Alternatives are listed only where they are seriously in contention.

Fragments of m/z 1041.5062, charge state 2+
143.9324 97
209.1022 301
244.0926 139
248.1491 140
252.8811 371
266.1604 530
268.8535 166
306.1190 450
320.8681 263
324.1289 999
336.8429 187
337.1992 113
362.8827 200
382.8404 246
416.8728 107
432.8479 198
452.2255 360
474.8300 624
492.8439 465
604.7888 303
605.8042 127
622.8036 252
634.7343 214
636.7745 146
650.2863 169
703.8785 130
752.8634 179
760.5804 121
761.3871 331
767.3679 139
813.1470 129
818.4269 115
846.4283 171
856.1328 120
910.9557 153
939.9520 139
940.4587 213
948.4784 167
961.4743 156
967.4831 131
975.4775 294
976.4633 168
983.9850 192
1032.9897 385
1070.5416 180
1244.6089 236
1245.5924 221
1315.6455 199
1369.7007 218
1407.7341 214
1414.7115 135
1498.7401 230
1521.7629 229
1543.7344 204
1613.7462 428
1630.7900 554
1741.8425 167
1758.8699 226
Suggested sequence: DAHKSEVAHRFKDLGEEN - high
Mods: none | Monoisotopic mass: 2080.9926 Da | Precursor error: +2.5 ppm | Bond coverage: 13 of 17 | Observed mass: 2080.998 Da | Residues whose order the peaks leave open: R10-K12, L14-G15, E17-N18
Marked peaks: 1244.6089 = y(10), 622.8036 = y(10)^2, 1315.6455 = y(11), 1414.7115 = y(12), 1543.7344 = y(13), 1630.7900 = y(14), 1758.8699 = y(15), 948.4784 = y(16)^2, 983.9850 = y(17)^2, 324.1289 = b(3), 452.2255 = b(4), 767.3679 = b(7), 975.4775 = b(9), 703.8785 = b(12)^2, 1521.7629 = b(13), 761.3871 = b(13)^2, 846.4283 = b(15)^2, 910.9557 = b(16)^2, 244.0926 = y(2)-H2O, 1613.7462 = y(14)-NH3, 1741.8425 = y(15)-NH3, 939.9520 = y(16)-NH3^2, 306.1190 = b(3)-H2O, 650.2863 = b(6)-H2O, 752.8634 = b(13)-NH3^2, 1032.9897 = parent-NH3^2, 209.1022 = int(AH), 266.1604 = int(HK), 337.1992 = int(AHK), 940.4587 = y(16)-NH3^2 isotope

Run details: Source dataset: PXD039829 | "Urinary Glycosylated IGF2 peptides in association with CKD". Organism of origin: Homo sapiens. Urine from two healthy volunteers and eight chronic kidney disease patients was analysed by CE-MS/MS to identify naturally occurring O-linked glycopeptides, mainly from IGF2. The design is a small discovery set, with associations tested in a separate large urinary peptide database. Recorded for this sample: material: urine; method: CE-MS/MS, Orbitrap Velos, positive mode, HCD. A protease was not used on the sample before the peptides were measured.